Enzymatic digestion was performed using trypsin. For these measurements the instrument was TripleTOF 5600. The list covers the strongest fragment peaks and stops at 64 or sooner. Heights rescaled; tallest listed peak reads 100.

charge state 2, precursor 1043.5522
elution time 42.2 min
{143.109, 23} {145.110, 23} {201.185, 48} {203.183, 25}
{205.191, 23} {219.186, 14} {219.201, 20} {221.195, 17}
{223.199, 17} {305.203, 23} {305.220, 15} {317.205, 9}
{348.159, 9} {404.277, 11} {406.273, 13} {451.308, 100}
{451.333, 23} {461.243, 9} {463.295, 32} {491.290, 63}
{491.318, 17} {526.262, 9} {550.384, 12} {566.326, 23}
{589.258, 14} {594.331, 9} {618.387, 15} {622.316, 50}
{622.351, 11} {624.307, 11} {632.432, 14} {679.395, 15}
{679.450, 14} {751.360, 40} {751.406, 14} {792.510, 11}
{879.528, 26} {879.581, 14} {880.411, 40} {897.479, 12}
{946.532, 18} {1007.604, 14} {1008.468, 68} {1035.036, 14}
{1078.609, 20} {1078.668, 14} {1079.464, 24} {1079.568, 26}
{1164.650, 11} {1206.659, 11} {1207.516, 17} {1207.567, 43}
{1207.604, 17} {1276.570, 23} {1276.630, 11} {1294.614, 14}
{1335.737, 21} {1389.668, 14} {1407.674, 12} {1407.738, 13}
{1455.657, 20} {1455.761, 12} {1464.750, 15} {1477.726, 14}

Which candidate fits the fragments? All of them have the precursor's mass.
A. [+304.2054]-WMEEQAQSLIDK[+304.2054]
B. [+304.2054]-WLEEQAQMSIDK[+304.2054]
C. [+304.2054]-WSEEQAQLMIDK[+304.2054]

(A)
b and y ions matched: 9 for A, 2 for B and 3 for C.

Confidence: 0.99
Fragment matches: 463.295: a1, 491.290: b1, 594.331: a2, 792.510: y4, 880.411: b4, 1007.604: y6, 1008.468: b5, 1035.036: parent-NH3 2+, 1207.567: b7, 1276.570: b8-H2O, 1294.614: b8, 1335.737: y9, 1389.668: b9-H2O, 1407.674: b9